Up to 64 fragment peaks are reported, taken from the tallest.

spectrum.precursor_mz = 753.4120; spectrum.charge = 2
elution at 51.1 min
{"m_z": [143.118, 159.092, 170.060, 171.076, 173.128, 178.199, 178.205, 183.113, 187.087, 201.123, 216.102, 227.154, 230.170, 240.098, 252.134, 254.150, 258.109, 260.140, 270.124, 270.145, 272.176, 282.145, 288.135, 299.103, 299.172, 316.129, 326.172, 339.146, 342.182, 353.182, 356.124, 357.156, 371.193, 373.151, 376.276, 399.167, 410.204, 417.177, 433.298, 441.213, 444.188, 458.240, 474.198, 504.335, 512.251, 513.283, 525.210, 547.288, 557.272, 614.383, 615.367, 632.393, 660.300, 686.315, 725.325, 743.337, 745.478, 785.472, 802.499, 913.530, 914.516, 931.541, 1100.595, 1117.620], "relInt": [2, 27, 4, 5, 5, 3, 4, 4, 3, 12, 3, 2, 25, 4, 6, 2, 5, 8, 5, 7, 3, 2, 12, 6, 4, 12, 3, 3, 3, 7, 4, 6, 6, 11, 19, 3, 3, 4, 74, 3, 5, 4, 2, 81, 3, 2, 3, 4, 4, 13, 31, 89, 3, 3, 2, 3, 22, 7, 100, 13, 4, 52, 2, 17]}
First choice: LSSTWEGIQAGK(tmt)
Match confidence: 99%
Molecular formula: C64[13C]4H109N16[15N]O21; Theoretical neutral mass: 1504.8088 Da; Mass error: +0.4 ppm; Bonds covered: 9 of 11; From protein: Transaldolase (Taldo1, Q93092); Residues: 143-154; Protein's organism: Mus musculus; Observed mass: 1504.809 Da; Order not fixed by the main ion series: L1-S2, S3-T4
Matched peaks: y6 = 802.499 | y4 = 632.393 | y3 = 504.335 | y2 = 433.298 | y7 = 931.541 | y4-NH3 = 615.367 | W immonium = 159.092 | whole tag = 230.170 | y5 = 745.478 | y1 = 376.276 | y8 = 1117.620 | y7-H2O = 913.530 | y4-H2O = 614.383 | internal WE = 316.129 | internal TW = 288.135 | b2 = 201.123 | internal WEG = 373.151 | internal TW-CO = 260.140 | b3-H2O = 270.145 | y6-NH3 = 785.472 | b4-H2O = 371.193 | a2 = 173.128 | internal TW-H2O = 270.124 | y7-NH3 = 914.516 | internal TWE = 417.177 | b5-H2O = 557.272 | internal GIQ = 299.172 | b2-H2O = 183.113 | b6-H2O = 686.315 | b7-H2O = 743.337 | internal TWE-H2O = 399.167 | internal TWEG = 474.198 | y8-NH3 = 1100.595

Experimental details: Biological source: Mus musculus. Experimental condition: run type: fraction series; material: liver; genotype: Hlcs floxed; time: 24 h fasted; tmt mix: eGFP-injected control and iCre-injected Hlcs liver knockout; fraction: 14. Digestion was done with trypsin. Mass spectrometer Orbitrap Fusion Lumos, fragmentation HCD.